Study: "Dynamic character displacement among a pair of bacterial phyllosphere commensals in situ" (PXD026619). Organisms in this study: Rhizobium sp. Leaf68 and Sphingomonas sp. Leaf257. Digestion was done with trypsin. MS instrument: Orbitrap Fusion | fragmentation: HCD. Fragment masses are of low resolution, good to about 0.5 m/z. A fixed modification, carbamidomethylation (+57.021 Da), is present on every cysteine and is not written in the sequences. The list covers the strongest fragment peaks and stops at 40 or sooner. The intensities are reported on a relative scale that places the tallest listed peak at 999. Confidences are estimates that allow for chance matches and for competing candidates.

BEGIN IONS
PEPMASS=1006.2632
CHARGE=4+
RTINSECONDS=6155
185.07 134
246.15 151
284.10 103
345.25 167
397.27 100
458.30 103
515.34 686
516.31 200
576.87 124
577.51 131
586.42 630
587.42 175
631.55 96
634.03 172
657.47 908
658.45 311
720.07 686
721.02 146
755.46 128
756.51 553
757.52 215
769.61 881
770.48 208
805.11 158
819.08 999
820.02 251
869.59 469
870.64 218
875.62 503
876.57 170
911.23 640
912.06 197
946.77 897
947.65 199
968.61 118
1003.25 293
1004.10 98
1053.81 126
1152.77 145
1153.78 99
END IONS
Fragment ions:
y2 246.15
y3 345.25
y4 458.30
y5 515.34
y6 586.42
y7 657.47
y8 756.51
y9 869.59
y10 968.61
y12 1152.77
b14²⁺ 720.07
b15²⁺ 769.61
b17²⁺ 875.62
b18²⁺ 911.23
b19²⁺ 946.77
b20²⁺ 1003.25
b21²⁺ 1053.81
b12²⁺ or y13²⁺ 634.03
b16²⁺ or b24³⁺ 819.08
y6 13C 587.42
y7 13C 658.45
y8 13C 757.52
y9 13C 870.64
y12 13C 1153.78
Proposed sequence: VSVDDRGHDIGDGDVVIAAITSCTNTSNPSVLVAAGLVAR
How sure: 0.99
Elemental formula: C168H281N51O61S; Calculated mass: 4021.0175 Da; Backbone bonds with an ion: 17 of 39; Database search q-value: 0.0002; Source protein: Aconitate hydratase (acnA, A0ABU5LTU5); Measured neutral mass: 4021.024 Da; Residues the ladder does not order: V1-D14, V16-I17, S22-N28, P29-S30, A39-R40